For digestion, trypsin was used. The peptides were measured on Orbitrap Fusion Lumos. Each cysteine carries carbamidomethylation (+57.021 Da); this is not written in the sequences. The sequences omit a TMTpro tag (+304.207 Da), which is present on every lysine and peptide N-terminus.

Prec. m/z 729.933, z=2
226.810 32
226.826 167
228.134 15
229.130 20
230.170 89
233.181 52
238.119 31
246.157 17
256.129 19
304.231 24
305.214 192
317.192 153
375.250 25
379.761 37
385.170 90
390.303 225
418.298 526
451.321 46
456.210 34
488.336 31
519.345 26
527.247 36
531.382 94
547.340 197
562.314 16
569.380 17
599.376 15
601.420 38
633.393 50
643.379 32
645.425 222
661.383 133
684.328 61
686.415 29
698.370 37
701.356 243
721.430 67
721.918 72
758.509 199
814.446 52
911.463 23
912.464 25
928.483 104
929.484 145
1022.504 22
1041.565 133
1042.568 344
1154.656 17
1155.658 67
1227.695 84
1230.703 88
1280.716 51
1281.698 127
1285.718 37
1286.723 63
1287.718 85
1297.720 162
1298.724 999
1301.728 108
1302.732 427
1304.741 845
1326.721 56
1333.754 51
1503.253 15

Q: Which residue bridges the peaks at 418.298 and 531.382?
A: Difference 113.084, in line with leucine or isoleucine (L/I) (residue mass 113.084).

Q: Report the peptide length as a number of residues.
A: 11 amino acid residues.

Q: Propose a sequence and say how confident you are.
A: IINIPSAEAAR
Confidence in the match: 99%
Other contenders: none in contention

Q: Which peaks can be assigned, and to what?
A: y2-NH3 229.13, internal-PSA-H2O 238.12, y2 246.16, internal-PSA 256.13, tag ion 305.21, y3 317.19, internal-PSAE 385.17, a1 390.30, b1 418.30, internal-PSAEA 456.21, internal-PSAEAA 527.25, b2 531.38, b3 645.43, y7-NH3 684.33, y7 701.36, b4 758.51, y8 814.45, y9-NH3 911.46, y9-NH3 iso1 912.46, y9 928.48, y10 1041.57

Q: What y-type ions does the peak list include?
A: y2, y3, y7, y8, y9 and y10.

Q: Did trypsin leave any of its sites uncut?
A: No missed sites.

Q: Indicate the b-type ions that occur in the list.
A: b1, b2, b3 and b4.